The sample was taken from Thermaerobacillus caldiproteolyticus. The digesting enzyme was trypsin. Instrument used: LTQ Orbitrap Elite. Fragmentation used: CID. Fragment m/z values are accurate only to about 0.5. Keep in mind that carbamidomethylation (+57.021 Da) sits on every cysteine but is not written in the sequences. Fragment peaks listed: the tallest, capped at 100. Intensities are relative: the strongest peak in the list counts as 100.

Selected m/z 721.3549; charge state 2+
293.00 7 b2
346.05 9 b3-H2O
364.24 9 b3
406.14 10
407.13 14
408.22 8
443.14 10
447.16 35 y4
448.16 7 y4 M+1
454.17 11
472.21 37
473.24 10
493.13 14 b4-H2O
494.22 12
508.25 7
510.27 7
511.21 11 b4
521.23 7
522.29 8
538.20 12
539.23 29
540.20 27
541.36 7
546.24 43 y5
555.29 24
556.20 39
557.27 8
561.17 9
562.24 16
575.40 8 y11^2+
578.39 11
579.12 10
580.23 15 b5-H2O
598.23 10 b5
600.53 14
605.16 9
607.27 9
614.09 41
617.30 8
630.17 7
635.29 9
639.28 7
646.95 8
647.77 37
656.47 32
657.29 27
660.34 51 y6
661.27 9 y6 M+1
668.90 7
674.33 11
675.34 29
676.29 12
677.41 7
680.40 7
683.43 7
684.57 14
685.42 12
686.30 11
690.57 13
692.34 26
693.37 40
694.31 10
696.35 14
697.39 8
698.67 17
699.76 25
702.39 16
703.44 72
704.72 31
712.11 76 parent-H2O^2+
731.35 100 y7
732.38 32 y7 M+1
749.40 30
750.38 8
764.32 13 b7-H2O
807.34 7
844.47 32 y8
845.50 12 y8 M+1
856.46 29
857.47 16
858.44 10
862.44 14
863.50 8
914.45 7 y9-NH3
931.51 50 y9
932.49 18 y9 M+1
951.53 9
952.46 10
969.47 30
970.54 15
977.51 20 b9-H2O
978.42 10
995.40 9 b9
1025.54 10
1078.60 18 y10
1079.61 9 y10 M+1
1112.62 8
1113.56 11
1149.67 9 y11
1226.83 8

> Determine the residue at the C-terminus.
R (arginine).

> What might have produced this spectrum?
EYAFSIANVNASR, very strong

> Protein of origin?
NADH dehydrogenase (HNR31_002407, A0A7V9Z7R8), residues 121 to 133.

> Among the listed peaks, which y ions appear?
y4, y5, y6, y7, y8, y9, y10 and y11.

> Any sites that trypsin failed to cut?
It has none.